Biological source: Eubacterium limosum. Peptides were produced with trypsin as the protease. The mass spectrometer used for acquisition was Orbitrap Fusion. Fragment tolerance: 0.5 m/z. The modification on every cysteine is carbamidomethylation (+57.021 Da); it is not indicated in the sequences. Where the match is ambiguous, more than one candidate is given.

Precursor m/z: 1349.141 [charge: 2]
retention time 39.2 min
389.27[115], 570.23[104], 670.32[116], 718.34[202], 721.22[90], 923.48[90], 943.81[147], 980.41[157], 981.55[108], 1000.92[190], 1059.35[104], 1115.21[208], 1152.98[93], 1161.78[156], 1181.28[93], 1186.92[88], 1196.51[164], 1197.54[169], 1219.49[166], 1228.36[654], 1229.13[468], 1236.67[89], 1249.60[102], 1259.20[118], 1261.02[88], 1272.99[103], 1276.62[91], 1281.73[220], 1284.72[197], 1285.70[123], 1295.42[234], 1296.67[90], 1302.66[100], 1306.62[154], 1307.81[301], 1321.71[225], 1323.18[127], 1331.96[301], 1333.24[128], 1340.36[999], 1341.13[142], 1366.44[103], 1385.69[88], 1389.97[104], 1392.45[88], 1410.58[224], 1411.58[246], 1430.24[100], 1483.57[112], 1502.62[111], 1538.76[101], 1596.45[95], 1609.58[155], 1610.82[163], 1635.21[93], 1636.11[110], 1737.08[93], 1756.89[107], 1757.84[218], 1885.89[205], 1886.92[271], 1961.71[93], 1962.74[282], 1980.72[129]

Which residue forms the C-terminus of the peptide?
Residue: lysine (K).

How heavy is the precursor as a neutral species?
2696.267 Da. Working: subtract the proton mass 1.00728 from the m/z, then multiply by 2.

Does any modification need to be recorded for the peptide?
No reportable modification.

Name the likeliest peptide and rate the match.
ELPEIDDEFAKDVSEFDTLDELK (prob. 99%)

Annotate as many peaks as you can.
389.27	y3
718.34	y6
980.41	y8
981.55	y8 M+1
1000.92	y17(2+)
1115.21	y19(2+)
1196.51	y10
1228.36	y21(2+)
1284.72	y22(2+)
1295.42	y11
1340.36	prec-H2O(2+)
1410.58	y12
1411.58	y12 M+1
1483.57	b13-H2O
1538.76	y13
1609.58	y14
1756.89	y15
1885.89	y16
1886.92	y16 M+1
1961.71	b17-H2O
1962.74	b17-NH3